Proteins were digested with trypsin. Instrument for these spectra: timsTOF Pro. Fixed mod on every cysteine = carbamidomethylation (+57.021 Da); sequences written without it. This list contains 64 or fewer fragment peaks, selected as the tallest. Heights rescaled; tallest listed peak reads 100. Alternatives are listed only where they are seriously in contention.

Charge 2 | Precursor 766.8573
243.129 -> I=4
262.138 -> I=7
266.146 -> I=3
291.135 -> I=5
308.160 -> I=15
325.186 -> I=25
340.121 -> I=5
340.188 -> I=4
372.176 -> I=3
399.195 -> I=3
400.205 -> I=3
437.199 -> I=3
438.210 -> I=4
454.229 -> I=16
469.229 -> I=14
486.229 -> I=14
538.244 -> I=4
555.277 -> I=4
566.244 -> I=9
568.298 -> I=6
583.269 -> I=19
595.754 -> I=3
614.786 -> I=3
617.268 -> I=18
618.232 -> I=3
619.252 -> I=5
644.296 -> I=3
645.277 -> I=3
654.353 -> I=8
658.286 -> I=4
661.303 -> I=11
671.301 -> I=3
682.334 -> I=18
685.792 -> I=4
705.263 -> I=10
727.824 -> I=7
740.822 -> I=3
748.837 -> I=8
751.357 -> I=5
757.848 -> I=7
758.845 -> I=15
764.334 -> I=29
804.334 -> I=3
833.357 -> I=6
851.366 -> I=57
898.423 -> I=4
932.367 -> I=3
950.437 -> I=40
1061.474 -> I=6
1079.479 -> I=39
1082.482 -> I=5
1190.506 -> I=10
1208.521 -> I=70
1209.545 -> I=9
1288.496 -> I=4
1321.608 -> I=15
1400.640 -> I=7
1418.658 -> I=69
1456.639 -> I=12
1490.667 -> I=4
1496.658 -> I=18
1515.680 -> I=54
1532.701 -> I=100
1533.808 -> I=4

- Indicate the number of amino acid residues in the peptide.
  Peptide length = 13 residues.

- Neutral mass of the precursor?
  (m/z − 1.00728) × 2 = 1531.700 Da.

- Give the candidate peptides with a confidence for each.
  NPIEEVSFMSHDK
Conf.: 99%

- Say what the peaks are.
  262.138 = y2, 399.195 = y3, 486.229 = y4, 617.268 = y5, 764.334 = y6, 851.366 = y7, 950.437 = y8, 1079.479 = y9, 1208.521 = y10, 1321.608 = y11, 661.303 = y11²⁺, 1418.658 = y12, 325.186 = b3, 454.229 = b4, 583.269 = b5, 682.334 = b6, 833.357 = y7-H2O, 1061.474 = y9-H2O, 1190.506 = y10-H2O, 595.754 = y10-H2O²⁺, 1400.640 = y12-H2O, 308.160 = b3-NH3, 437.199 = b4-NH3, 566.244 = b5-NH3, 751.357 = b7-H2O, 898.423 = b8-H2O, 555.277 = a5, 757.848 = p-H2O²⁺, 1532.701 = p, 340.121 = internal SHD, 372.176 = internal IEE, 469.229 = internal PIEE, 568.298 = internal PIEEV

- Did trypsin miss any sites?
  None.